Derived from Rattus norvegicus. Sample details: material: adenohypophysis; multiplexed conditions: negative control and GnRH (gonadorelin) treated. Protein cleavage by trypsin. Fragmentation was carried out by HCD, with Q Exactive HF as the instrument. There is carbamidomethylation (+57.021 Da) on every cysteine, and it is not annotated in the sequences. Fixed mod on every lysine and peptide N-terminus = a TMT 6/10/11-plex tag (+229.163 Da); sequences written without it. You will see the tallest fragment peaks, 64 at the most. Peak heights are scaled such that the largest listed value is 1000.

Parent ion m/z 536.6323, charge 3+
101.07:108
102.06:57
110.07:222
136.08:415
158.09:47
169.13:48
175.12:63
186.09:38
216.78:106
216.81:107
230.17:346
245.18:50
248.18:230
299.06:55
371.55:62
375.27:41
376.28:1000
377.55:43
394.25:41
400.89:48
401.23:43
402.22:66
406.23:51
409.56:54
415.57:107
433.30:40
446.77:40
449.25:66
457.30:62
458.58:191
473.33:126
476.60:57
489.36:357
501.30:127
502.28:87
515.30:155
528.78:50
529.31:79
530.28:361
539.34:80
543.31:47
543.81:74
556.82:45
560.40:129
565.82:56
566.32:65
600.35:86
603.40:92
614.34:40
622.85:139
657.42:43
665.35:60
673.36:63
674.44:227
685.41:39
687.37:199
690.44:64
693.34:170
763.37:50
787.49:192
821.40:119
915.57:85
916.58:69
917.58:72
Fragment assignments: {"376.28": "y(1) +K", "489.36": "y(2) +I", "245.18": "y(2)++", "603.40": "y(3) +N", "690.44": "y(4) +S", "787.49": "y(5) +P", "394.25": "y(5)++", "401.23": "b(2) +GN", "530.28": "b(3) +E", "693.34": "b(4) +Y", "821.40": "b(5) +Q", "502.28": "a(3)", "101.07": "imm. Q", "102.06": "imm. E", "136.08": "imm. Y", "230.17": "cleaved tag"}
Assignment: GNEYQPSNIK
Reliability: 99%
Chemical formula: C65[13C]8H116N16[15N]2O22; Precursor error: +1.9 ppm; Matched intensity: 46%; Bond coverage: 8 of 9; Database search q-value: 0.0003; Source protein: Large ribosomal subunit protein bL34m (Mrpl34, F7FGS0); Residues: 168-177; Protein's organism: Rattus norvegicus; Measured neutral mass: 1606.875 Da; Residues the ladder does not order: G1-N2